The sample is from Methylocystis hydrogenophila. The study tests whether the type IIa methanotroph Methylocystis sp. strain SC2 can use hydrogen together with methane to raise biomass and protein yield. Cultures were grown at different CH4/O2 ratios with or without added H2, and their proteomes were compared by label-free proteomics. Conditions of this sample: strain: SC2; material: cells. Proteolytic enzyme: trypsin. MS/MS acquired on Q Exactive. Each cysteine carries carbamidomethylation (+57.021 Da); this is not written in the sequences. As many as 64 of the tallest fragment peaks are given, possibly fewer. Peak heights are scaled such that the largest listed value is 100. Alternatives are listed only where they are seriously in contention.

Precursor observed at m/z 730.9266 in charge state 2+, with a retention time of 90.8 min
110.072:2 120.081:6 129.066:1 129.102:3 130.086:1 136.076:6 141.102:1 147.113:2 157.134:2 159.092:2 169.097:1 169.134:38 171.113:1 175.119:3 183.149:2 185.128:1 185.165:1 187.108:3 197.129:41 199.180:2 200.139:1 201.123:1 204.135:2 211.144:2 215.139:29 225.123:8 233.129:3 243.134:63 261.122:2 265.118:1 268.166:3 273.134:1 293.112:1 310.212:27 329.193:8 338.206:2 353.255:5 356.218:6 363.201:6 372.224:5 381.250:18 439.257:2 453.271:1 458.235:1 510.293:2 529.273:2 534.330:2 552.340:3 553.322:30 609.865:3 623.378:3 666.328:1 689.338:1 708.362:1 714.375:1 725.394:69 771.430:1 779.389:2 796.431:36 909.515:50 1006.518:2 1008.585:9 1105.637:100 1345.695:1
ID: ELIPVLAPVAEGPR - 0.99
Modified residues: none; Formula: C67H113N17O19; Bonds covered: 10 of 13; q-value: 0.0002; Stretches of unproven order: E1-L2, P8-V9, G12-P13
Assigned peaks:
ion	m/z
internal AP-CO	141.102
internal LA-CO	157.134
internal AP	169.097
internal PV-CO	169.134
internal VA	171.113
y1	175.119
internal IP-CO	183.149
internal LA	185.128
internal PV	197.129
internal IP	211.144
a2	215.139
b2-H2O	225.123
b2	243.134
internal APV	268.166
internal IPV	310.212
y3	329.193
b3-H2O	338.206
b3	356.218
y7++	363.201
internal PVLA	381.250
b4	453.271
y4	458.235
y5	529.273
b5-H2O	534.330
b5	552.340
y11++	553.322
y12++	609.865
y7-NH3	708.362
y7	725.394
y8	796.431
y9	909.515
y10	1008.585
y11	1105.637